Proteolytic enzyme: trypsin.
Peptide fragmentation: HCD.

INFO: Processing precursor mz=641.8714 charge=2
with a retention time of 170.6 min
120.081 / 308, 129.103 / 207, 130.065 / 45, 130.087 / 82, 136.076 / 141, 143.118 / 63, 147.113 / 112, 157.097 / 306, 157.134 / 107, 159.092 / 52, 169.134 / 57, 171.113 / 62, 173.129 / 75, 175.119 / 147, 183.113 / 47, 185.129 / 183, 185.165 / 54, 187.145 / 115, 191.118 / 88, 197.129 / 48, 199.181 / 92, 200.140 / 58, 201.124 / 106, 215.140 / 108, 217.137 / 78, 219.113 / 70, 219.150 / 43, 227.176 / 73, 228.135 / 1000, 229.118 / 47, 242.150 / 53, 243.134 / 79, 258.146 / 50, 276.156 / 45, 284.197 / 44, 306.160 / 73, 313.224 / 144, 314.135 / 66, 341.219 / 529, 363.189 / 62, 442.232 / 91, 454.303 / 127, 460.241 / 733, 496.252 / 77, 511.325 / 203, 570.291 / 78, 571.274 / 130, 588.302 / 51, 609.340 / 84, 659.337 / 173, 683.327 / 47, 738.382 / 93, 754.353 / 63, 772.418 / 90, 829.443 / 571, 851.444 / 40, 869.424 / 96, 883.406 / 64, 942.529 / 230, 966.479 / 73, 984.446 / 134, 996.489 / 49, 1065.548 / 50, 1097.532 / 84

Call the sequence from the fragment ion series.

Precursor (2+) at m/z 641.8714: neutral mass 1281.728 Da.

The y-ion series, read from the C-terminus, with a start of 19.018 (water plus a proton):
y1 147.113: +128.095 = K
y2 276.156: +129.043 = E
y3 363.189: +87.033 = S
y4 460.241: +97.052 = P
y5 588.302: +128.061 = Q
y6 659.337: +71.035 = A
y7 772.418: +113.081 = L/I
y8 829.443: +57.025 = G
y9 942.529: +113.086 = L/I
Difference between MH+ and the last y ion: 340.21 = an unread stretch

Here is the b series, read from the N-terminus and starting from a proton (1.007):
b? 157.097: +156.090 = possibly R, or G + V (order not shown)
b? 228.135: +71.038 = A
b? 341.219: +113.084 = L/I
b? 454.303: +113.084 = L/I
b? 511.325: +57.022 = G

Reading, N- to C-terminus: [156.090 Da]ALLGLAQPSEK (unresolved stretches are given as masses). L is written for L/I.

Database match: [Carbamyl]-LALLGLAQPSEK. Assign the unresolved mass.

156.090 Da is [Carbamyl]-L, whose residues add up to 156.090.
Its calculated mass is 1281.729 Da, and the precursor gives 1281.728.

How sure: 0.99
Ions assigned: a1+ 129.103; y1-NH3+ 130.087; internal-LG-CO 143.118; y1+ 147.113; b1+ 157.097; internal-AL-CO 157.134; internal-LG 171.113; internal-AL 185.129; internal-LL-CO 199.181; a2+ 200.140; internal-LL 227.176; b2+ 228.135; internal-GLA 242.150; y2-H2O+ 258.146; y2+ 276.156; internal-LLG 284.197; a3+ 313.224; internal-PSE 314.135; b3+ 341.219; y3+ 363.189; y4-H2O+ 442.232; b4+ 454.303; y4+ 460.241; b5+ 511.325; y5-H2O+ 570.291; y5-NH3+ 571.274; y5+ 588.302; y6+ 659.337; y7+ 772.418; y8+ 829.443; y9+ 942.529